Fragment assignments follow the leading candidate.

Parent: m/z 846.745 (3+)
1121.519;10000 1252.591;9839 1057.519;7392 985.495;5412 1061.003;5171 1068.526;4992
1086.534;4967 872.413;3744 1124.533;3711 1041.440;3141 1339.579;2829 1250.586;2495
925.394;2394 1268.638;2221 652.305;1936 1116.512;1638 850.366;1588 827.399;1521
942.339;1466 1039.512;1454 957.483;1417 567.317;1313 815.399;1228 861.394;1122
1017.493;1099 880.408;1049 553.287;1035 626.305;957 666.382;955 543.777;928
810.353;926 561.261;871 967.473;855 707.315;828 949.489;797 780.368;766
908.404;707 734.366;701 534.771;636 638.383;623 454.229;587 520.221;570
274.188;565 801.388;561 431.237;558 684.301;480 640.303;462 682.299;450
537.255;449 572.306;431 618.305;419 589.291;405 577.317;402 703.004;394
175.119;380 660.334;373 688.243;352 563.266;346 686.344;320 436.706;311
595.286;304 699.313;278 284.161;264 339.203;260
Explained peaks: y10 (1121.519), y10-64 (1057.519), b10 (985.495), b11-18 (1068.526), b11 (1086.534), b9 (872.413), y12 (1339.579), y8 (925.394), b13-18 (1268.638), b8 (815.399), y8-64 (861.394), b11^2+ (543.777), y10^2+ (561.261), b10-18 (967.473), b11-18^2+ (534.771), y6 (682.299), b6 (572.306), y6-64 (618.305), b7 (686.344), b9^2+ (436.706)
Sequence: KGAESVNEGLTISMPVNEETGM[Oxidation]TK
Assignment confidence: very likely, 90%
Other candidates: none
Elemental formula: C104H176N28O41S2; Share of listed intensity explained: 48%; Backbone bonds with an ion: 10 of 23; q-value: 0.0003; Taxon: Toxoplasma gondii; Residues whose order the peaks leave open: K1-V6, S13-M14, P15-V16, N17-E18, E19-K24

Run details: Species listed for the study: Homo sapiens and Toxoplasma gondii RH. The study tests whether the transcription factors AP2XII-1 and AP2XI-2 repress merozoite genes in Toxoplasma tachyzoites. Human fibroblasts were infected with an RH strain in which both factors carry auxin-inducible degrons. The cells were treated with indole-3-acetic acid for 24, 32 or 48 h or mock-treated, and whole-proteome changes were measured in three biological replicates per condition. Sample details: strain: RH AP2XII-1 mAID / AP2XI-2 mAID; material: infected human foreskin fibroblast cells; genotype: AP2XII-1 and AP2XI-2 conditional double knockdown (auxin-inducible degron); treatment: indole-3-acetic acid (AP2 depletion); time: 48 h; medium: DMEM with 10% fetal bovine serum. Digestion: trypsin. These spectra were measured on Q Exactive HF.